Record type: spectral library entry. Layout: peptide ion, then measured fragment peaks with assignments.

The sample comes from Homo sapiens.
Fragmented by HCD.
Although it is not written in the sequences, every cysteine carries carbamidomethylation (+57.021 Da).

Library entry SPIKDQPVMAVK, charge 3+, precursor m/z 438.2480
129.102;0.87 "y1-H2O"
130.086;0.36 "y1-NH3"
136.076;0.17
139.086;0.03
143.117;0.07 "int. AV-CO"
147.113;0.55 "y1"
157.097;0.52 "a2"
169.133;0.19 "int. PV-CO"
171.112;0.07 "int. AV"
175.089;0.03 "int. MA-CO"
175.118;0.07
181.097;0.03
183.149;0.22 "int. PI-CO"
185.092;0.29 "b2"
191.084;0.03
197.128;0.11 "int. PV"
203.085;0.22 "int. MA"
209.091;0.06
211.143;0.07 "int. PI"
218.150;0.12
226.117;0.04 "int. QP"
228.170;0.08 "y2-H2O"
231.116;0.03 "int. VM"
235.106;0.03
242.148;0.05
242.185;0.08 "int. IK"
244.128;0.06 "int. KD"
246.181;0.29 "y2"
269.155;0.06
277.667;0.07
278.113;0.03
280.164;0.03 "b3-H2O"
283.150;0.07
290.116;0.03
298.175;0.12 "b3"
302.152;0.15 "int. VMA"
317.218;0.28 "y3"
321.183;0.06
322.694;0.25 "y6++"
326.667;0.12 "b6-NH3++"
328.164;0.03
339.238;0.03 "int. PIK"
340.189;0.07
361.196;0.17
366.190;0.03
367.216;0.13
369.707;0.05
370.246;0.11
372.188;0.06 "int. KDQ"
375.196;0.05 "b7-NH3++"
375.732;0.10
377.722;0.03
381.213;0.15
383.705;0.15 "b7++"
399.205;0.21 "int. PVMA"
403.562;0.11
409.237;0.48 "y11+++"
409.571;0.49 "y11+++ 13C"
410.730;0.10
411.238;0.08
419.243;0.11
420.552;0.06
426.562;0.06
433.240;0.09 "b8++"
441.284;0.17
448.258;1.00 "y4"
452.250;0.28
454.263;0.03 "int. PIKD"
471.291;0.06
491.260;0.03
498.271;0.07 "int. PVMAV"
499.291;0.03
499.770;0.07 "y9-NH3++"
508.284;0.31 "y9++"
524.319;0.12
537.306;0.05
540.310;0.03
541.297;0.09 "b5"
542.326;0.08
547.328;0.33 "y5"
558.325;0.07
564.826;0.23 "y10++"
582.324;0.11 "int. PIKDQ"
583.287;0.18
613.349;0.11 "y11++"
625.365;0.03
644.379;0.52 "y6"
651.348;0.08 "b6-H2O"
652.334;0.07 "b6-NH3"
669.356;0.46 "b6"
670.330;0.28
723.400;0.03
755.409;0.15 "y7-NH3"
771.374;0.08
772.424;0.03
870.438;0.08 "y8-NH3"
887.462;0.26 "y8"
980.520;0.05
1015.571;0.03
1016.561;0.06
How sure: confident

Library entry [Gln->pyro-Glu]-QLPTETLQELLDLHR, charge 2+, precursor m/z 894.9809
129.103;0.04
136.076;0.24
147.113;0.07
159.092;0.17
171.113;0.20 "int. PT-CO"
175.119;0.39 "y1"
181.097;0.19 "int. PT-H2O"
183.149;0.07 "int. LP-CO"
187.144;0.04
199.108;0.18 "int. PT"
211.144;0.05 "int. LP"
213.087;0.06 "int. TE-H2O"
217.133;0.06
226.119;0.03
231.098;0.03 "int. TE"
235.144;0.06
242.150;0.10 "int. LQ"
251.149;0.06 "int. LH"
270.181;0.09
282.145;0.03
284.124;0.06
286.140;0.08
293.114;0.03
298.176;0.06
300.155;0.09
310.140;0.26 "int. PTE-H2O"
312.177;0.29 "y2"
322.176;0.13 "b3"
328.150;0.29 "int. PTE"
333.194;0.06
338.145;0.06
355.161;0.07
371.192;0.03 "int. LQE"
385.173;0.07
393.176;0.03
405.214;0.19 "b4-H2O"
411.187;0.52
423.225;0.17 "b4"
425.262;0.43 "y3"
429.198;0.33 "int. PTET"
455.214;0.07
506.264;0.03
524.272;0.10 "a5"
530.307;0.11
534.254;0.22 "b5-H2O"
540.290;0.46 "y4"
542.286;0.08 "int. PTETL"
552.267;0.13 "b5"
559.294;0.08
617.339;0.37
619.345;0.03 "y10++"
635.303;0.39 "b6-H2O"
653.304;0.16
653.376;0.28 "y5"
655.346;0.07
663.774;0.03
670.341;0.11 "int. PTETLQ"
675.362;0.06 "y11-NH3++"
688.341;0.03
730.426;0.21
731.416;0.06
748.387;0.24 "b7-H2O"
766.460;0.45 "y6"
768.443;0.07
773.914;0.13 "y13-H2O++"
774.415;0.16 "y13-NH3++"
782.921;0.37 "y13++"
783.422;0.41 "y13++ 13C"
799.389;0.09
877.478;0.08 "y7-H2O"
885.979;0.08 "parent-H2O++"
905.510;0.30
916.501;0.20
945.455;0.12
961.468;0.10
1004.548;0.08
1005.565;0.13
1006.531;0.24 "y8-NH3"
1023.557;1.00 "y8"
1031.527;0.23
1060.500;0.09
1062.465;0.03
1079.696;0.13
1101.612;0.03
1131.569;0.07
1136.643;0.61 "y9"
1174.688;0.12
1201.629;0.19
1220.657;0.07 "y10-NH3"
1231.512;0.03
1237.691;0.64 "y10"
1246.579;0.11
1273.740;0.03
1282.597;0.09
1330.670;0.11
1366.725;0.13 "y11"
1393.663;0.08
1407.671;0.03
1467.784;0.13 "y12"
1493.733;0.07
How sure: confident

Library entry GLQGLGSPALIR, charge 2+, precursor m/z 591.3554
110.072;0.03
120.081;0.05
129.103;0.02
130.087;0.02
136.076;0.04
143.107;0.01
143.118;0.26 "a2"
145.061;0.01 "int. GS"
147.113;0.03
158.093;0.02 "y1-NH3"
168.077;0.04
169.098;0.02 "int. PA"
171.113;0.15 "b2"
175.120;0.13 "y1"
176.082;0.02
185.104;0.02
186.088;0.08 "int. QG"
187.144;0.01
188.140;0.03
191.119;0.02
203.115;0.03
211.182;0.04
221.104;0.10
228.135;0.03 "int. GLG"
239.176;0.02
242.150;0.02 "int. LQ"
249.099;0.26
249.123;0.01
254.151;0.04
260.197;0.02
264.135;0.01
271.177;0.04 "a3"
277.118;0.01
281.162;0.03 "b3-H2O"
282.145;0.11 "b3-NH3"
282.181;0.03 "int. PAL"
285.192;0.05
288.204;0.05 "y2"
299.172;0.11 "b3"
310.177;0.02
311.173;0.04
313.151;0.02 "int. GSPA"
313.223;0.03
327.166;0.01
328.166;0.03
338.184;0.04 "b4-H2O"
339.167;0.11 "b4-NH3"
341.218;0.02
346.176;0.03
348.214;0.02 "y7-H2O++"
356.194;0.14 "b4"
363.168;0.01
367.235;0.05
368.193;0.01
396.189;0.03
401.287;0.03 "y3"
408.185;0.04
412.163;0.05
423.269;0.01
424.257;0.04
426.235;0.02
431.266;0.02
441.284;0.07 "a5"
459.262;0.02
469.278;0.02 "b5"
472.329;0.03 "y4"
488.290;0.02
488.784;0.05
497.297;0.30 "y10-H2O++"
537.315;0.03
552.353;0.03 "y5-NH3"
569.378;0.38 "y5"
582.351;0.03 "parent-H2O++"
595.327;0.01 "b7-H2O"
656.412;0.16 "y6"
695.420;0.03 "y7-H2O"
696.412;0.02 "y7-NH3"
713.432;1.00 "y7"
768.429;0.04
769.434;0.07
826.516;0.20 "y8"
865.532;0.02 "y9-H2O"
866.519;0.03 "y9-NH3"
883.538;0.73 "y9"
932.499;0.03
994.569;0.08 "y10-NH3"
1011.599;0.07 "y10"
How sure: confident

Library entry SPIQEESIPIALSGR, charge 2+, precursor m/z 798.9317
147.113;0.06
157.097;0.13 "a2"
173.128;0.02 "int. SI-CO"
175.119;0.06 "y1"
183.149;0.08 "int. PI-CO"
185.092;0.15 "b2"
201.123;0.03 "int. SI"
202.082;0.06
211.143;0.03 "int. PI"
214.118;0.05
215.139;0.02
225.123;0.02
242.150;0.08 "int. IQ"
260.197;0.06
280.166;0.08 "b3-H2O"
282.180;0.03 "int. PIA"
285.155;0.05
297.157;0.03
298.175;0.11 "b3"
315.202;0.06
319.172;0.09 "y3"
326.134;0.02
331.124;0.05
339.202;0.07 "int. PIQ"
347.229;0.03
359.193;0.02
373.281;0.06
387.149;0.02 "int. QEE"
397.207;0.07
425.200;0.24
426.235;0.10 "b4"
432.258;0.06 "y4"
468.247;0.03 "int. PIQE"
491.227;0.10
503.293;0.09 "y5"
527.277;0.02
536.271;0.10
538.287;0.20
540.289;0.02
554.286;0.07
555.277;0.15 "b5"
562.446;0.09
566.309;0.02
592.277;0.03
594.198;0.03
597.287;0.07 "int. PIQEE"
635.330;0.02
635.828;0.08
641.342;0.07 "y12-H2O++"
658.265;0.03
666.315;0.03 "b6-H2O"
684.321;0.11 "b6"
684.424;0.02
713.430;1.00 "y7"
753.343;0.07 "b7-H2O"
755.437;0.08
764.868;0.03
771.351;0.07 "b7"
789.905;0.02
790.416;0.06 "parent-NH3++"
790.889;0.02
801.389;0.06
813.407;0.02
826.515;0.12 "y8"
830.432;0.02
852.419;0.02
855.018;0.02
855.516;0.03
856.444;0.02
860.953;0.02
866.420;0.12 "b8-H2O"
874.495;0.03
884.452;0.06
885.430;0.02
890.442;0.06
891.946;0.02
913.547;0.30 "y9"
918.966;0.03
939.530;0.12
940.520;0.06
950.475;0.03
977.983;0.07
997.543;0.03
1018.490;0.02
1020.532;0.02
1034.533;0.05
1035.012;0.03
1042.588;0.35 "y10"
1055.492;0.02
1088.554;0.02
1128.629;0.02
1153.618;0.07 "y11-H2O"
1158.599;0.06
1171.628;0.46 "y11"
1281.687;0.03 "y12-H2O"
1282.665;0.10 "y12-NH3"
1299.691;0.38 "y12"
1412.776;0.11 "y13"
1413.789;0.11 "y13 13C"
1578.428;0.02
How sure: confident

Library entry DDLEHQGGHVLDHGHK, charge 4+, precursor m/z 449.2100
101.071;0.06 "immonium Q"
102.056;0.05 "immonium E"
110.072;1.00 "immonium H"
120.081;0.07
129.102;0.34 "y1-H2O"
130.086;0.21 "y1-NH3"
136.076;0.26
143.045;0.06
147.113;0.30 "y1"
155.118;0.07
156.077;0.08
158.093;0.05
159.076;0.07
167.093;0.05
175.119;0.23
185.056;0.66
187.144;0.07
195.088;0.12
201.124;0.15
203.066;0.38 "a2"
203.121;0.06
209.103;0.13
215.139;0.10
221.103;0.06
225.098;0.06
229.119;0.05
230.624;0.07
231.061;0.28 "b2"
239.629;0.06 "y4++"
243.133;0.07
244.166;0.18
249.098;0.12
249.159;0.09
259.118;0.05
266.125;0.08
266.161;0.07 "y2-H2O"
267.109;0.13
284.171;0.06 "y2"
315.203;0.07
317.108;0.11
322.188;0.06
323.638;0.05
341.193;0.13 "y3"
364.877;0.25
366.182;0.10
380.181;0.10
382.888;0.08
386.215;0.12
392.245;0.12
394.212;0.07 "y7-H2O++"
415.210;0.08
421.222;0.05
423.695;0.05
425.449;0.05
429.712;0.05
429.952;0.06
430.198;0.06
432.235;0.24
433.220;0.11
434.211;0.05
435.219;0.10
436.201;0.05
437.694;0.06
441.221;0.26 "y12+++"
452.736;0.05
453.237;0.09
460.241;0.05 "y4-H2O"
461.710;0.06
472.228;0.09
478.229;0.14
478.253;0.09 "y4"
478.566;0.17
481.209;0.05
484.237;0.07 "y13+++"
484.570;0.08 "y13+++ 13C"
495.205;0.06 "b9++"
515.928;0.06
516.261;0.07
517.227;0.06
519.762;0.05 "y10-H2O++"
521.931;0.20 "y14+++"
528.772;0.11 "y10++"
534.267;0.07
534.768;0.09
543.314;0.12
554.272;0.07
560.273;0.11 "y15+++"
565.230;0.05
575.273;0.08 "y5-H2O"
583.798;0.10 "y11-H2O++"
584.288;0.13 "y11-NH3++"
592.799;0.07 "y11++"
593.277;0.11 "y5"
597.281;0.07
661.329;0.15 "y12++"
688.353;0.08 "y6-H2O"
706.363;0.24 "y6"
716.846;0.05 "y13-H2O++"
759.354;0.06
805.432;0.09 "y7"
How sure: fairly confident

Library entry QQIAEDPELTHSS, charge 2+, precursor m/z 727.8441
110.072;0.33 "immonium H"
111.240;0.03
111.249;0.13
128.083;0.15
129.067;0.28
146.093;0.09
161.533;0.05
188.454;0.05
189.823;0.04
190.498;0.05
196.211;0.05
199.597;0.05
201.088;0.08 "int. AE"
211.119;0.09
212.104;0.08
222.088;0.11
224.508;0.06
225.099;0.08 "int. HS"
227.103;0.06 "int. PE"
236.598;0.06
239.115;0.91 "b2-H2O"
240.099;1.00 "b2-NH3"
242.636;0.06
257.126;0.12 "b2"
260.057;0.07
312.131;0.09 "y3-H2O"
325.187;0.57
330.142;0.40 "y3"
336.157;0.08
352.198;0.26 "b3-H2O"
353.183;0.94 "b3-NH3"
370.209;0.13 "b3"
423.226;0.12
431.190;0.23 "y4"
444.974;0.19
445.031;0.16
544.274;0.27 "y5"
552.281;0.08 "b5-H2O"
578.292;0.28 "int. PELTH"
614.307;0.08
642.792;0.08
647.324;0.12
665.327;0.11 "int. PELTHS"
667.307;0.89 "b6-H2O"
752.357;0.13 "y7-H2O"
770.371;0.96 "y7"
885.392;0.26 "y8"
893.398;0.22 "b8-H2O"
1037.775;0.09
1085.479;0.29 "y10"
1089.521;0.09
How sure: confident